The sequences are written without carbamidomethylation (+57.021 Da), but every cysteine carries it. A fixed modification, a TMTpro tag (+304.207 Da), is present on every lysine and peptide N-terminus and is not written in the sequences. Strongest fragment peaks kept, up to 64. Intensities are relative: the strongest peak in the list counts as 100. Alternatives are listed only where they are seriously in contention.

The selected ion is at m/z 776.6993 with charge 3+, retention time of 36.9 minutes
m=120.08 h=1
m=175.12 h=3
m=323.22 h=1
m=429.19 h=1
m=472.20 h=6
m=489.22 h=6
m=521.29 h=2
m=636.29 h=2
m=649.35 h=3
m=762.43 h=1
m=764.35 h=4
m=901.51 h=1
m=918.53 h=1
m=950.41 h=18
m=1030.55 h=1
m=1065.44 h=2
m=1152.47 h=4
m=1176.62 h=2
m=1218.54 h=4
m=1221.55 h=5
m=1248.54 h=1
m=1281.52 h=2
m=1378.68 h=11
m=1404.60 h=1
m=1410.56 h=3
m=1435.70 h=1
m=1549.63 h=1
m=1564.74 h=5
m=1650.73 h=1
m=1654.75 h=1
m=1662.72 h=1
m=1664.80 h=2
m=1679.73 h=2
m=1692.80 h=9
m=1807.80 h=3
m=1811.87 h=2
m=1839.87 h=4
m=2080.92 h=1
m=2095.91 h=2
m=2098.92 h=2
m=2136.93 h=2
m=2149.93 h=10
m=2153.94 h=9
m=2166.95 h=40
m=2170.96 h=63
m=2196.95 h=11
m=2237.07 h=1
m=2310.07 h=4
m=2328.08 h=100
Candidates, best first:
1) SEQLREESDGEQFPGCR	0.99
Elemental formula: C89[13C]7H151N27[15N]2O36S
Calculated mass: 2327.0773 Da
Precursor mass error: -0.5 ppm
Matched intensity: 56%
Backbone bonds with an ion: 13 of 16
Peak assignments:
mz,ion
2328.08,precursor
950.41,y8
1378.68,b9
1692.80,b12
472.20,y4-17
489.22,y4
1564.74,b11
1839.87,b13
1152.47,y10
764.35,y6
1807.80,y15
175.12,y1
1410.56,y12
649.35,b3
1811.87,a13
636.29,y5
1664.80,a12
1281.52,y11
1065.44,y9
2136.93,b16-17
521.29,b2
1679.73,y14
1176.62,b7
120.08,F immonium
762.43,b4
1549.63,y13-17
1030.55,b6-17
901.51,b5-17
1662.72,y14-17
918.53,b5
1435.70,b10

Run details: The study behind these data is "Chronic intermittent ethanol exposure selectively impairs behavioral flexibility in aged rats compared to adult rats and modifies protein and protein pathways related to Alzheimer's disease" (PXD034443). Sample organism: Rattus norvegicus. Recorded for this sample: material: hippocampus; time: aged (70 weeks old at start); tmt mix: ethanol gavage and water gavage rats; fraction: 3. Cleavage enzyme: trypsin. What were the spectra measured on? Q Exactive HF.